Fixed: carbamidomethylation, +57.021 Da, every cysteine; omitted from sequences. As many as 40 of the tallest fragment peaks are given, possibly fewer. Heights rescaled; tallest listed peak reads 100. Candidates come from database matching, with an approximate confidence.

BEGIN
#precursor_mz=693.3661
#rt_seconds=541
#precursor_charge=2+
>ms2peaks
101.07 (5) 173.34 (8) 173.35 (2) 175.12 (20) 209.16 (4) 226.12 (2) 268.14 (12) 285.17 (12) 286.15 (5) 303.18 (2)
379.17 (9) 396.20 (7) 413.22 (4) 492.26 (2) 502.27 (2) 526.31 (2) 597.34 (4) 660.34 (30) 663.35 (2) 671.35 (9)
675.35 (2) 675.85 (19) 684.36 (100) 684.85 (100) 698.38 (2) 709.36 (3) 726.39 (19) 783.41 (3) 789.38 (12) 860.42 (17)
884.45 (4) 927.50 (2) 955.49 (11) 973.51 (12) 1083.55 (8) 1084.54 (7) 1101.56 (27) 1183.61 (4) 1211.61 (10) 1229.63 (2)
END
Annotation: a1 (101.07) | y1 (175.12) | b2-NH3 (268.14) | b2 (285.17) | y2-NH3 (286.15) | y2 (303.18) | b3-NH3 (396.20) | b3 (413.22) | y4 (502.27) | b4 (526.31) | b5 (597.34) | y6 (660.34) | precursor-H2O^2 (684.36) | precursor-NH3^2 (684.85) | b6-NH3 (709.36) | b6 (726.39) | b7 (783.41) | y7 (789.38) | y8 (860.42) | b8 (884.45) | a9 (927.50) | b9 (955.49) | y9 (973.51) | b10 (1083.55) | y10-NH3 (1084.54) | y10 (1101.56) | a11 (1183.61) | b11 (1211.61)
Match: QRQLAEGTAQQR
P(correct): 95%
Mods: none; Share of listed intensity explained: 87%; Protein: Plectin (PLEC, Q15149); Position in protein: 1834-1845; Measured neutral mass: 1384.718 Da

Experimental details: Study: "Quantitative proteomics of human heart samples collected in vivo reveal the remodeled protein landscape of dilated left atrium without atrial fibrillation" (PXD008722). The sample analysed here came from Homo sapiens. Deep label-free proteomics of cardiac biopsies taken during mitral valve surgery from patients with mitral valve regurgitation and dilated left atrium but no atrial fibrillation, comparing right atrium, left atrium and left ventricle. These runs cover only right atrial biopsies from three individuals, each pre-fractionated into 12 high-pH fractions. Enzyme used for proteolysis: trypsin. Measured on Q Exactive (HCD).